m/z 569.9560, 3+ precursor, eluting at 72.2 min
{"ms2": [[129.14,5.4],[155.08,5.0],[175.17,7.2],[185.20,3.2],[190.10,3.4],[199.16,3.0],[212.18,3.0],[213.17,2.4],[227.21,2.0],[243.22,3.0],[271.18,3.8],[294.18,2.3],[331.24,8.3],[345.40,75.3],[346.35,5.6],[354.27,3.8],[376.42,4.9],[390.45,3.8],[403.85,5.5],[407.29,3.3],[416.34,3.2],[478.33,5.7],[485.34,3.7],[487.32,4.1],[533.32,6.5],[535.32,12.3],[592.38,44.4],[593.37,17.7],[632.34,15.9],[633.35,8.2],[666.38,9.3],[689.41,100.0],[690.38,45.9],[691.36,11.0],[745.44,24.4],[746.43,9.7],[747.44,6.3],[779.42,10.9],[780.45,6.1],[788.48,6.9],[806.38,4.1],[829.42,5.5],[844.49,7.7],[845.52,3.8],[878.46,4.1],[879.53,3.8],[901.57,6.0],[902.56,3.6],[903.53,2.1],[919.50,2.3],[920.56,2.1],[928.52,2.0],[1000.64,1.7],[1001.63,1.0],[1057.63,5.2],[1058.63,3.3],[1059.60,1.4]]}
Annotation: none made
Interpretation: unassigned
Observed mass: 1706.846 Da

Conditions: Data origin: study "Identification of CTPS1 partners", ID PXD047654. The sample was taken from Homo sapiens. Recorded for this sample: strain: HEK293T; material: cells; extract: GFP-Trap immunoprecipitate, on-bead tryptic digest. The sample was digested using trypsin. Precursors were fragmented using HCD; instrument: Orbitrap Fusion. Fragment masses are of low resolution, good to about 0.5 m/z.